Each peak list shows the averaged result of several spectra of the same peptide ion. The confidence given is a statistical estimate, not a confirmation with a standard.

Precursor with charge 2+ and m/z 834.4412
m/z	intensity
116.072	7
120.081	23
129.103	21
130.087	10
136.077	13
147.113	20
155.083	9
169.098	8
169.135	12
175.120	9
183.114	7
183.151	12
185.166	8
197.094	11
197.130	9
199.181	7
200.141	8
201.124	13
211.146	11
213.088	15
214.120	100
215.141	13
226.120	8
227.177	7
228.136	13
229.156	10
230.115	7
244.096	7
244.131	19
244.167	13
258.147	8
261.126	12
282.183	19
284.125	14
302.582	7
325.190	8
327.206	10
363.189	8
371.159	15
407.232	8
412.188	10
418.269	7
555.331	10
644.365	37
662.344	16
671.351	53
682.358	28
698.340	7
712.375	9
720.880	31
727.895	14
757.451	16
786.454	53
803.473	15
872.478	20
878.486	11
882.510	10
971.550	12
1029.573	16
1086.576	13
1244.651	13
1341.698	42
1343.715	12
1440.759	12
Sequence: [Carbamyl]-ALPDAQFEVVHSLAK
Chance of being right: 0.99
Modifications: carbamylation on the N-terminus
Cleavages seen: 7 of 14
Taxon: Escherichia coli
Fragment assignments: {"imm(F)": 120.081, "y1-H2O": 129.103, "y1-NH3": 130.087, "y1": 147.113, "a2": 200.141, "y2-NH3": 201.124, "b2": 228.136, "b3": 325.190, "y4": 418.269, "y5": 555.331, "y13-NH3++": 712.375, "y13++": 720.880, "y8": 882.510, "y9": 1029.573, "y12": 1343.715, "y13": 1440.759}

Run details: The biological source of the sample is Escherichia coli. Fragment ions were generated by HCD.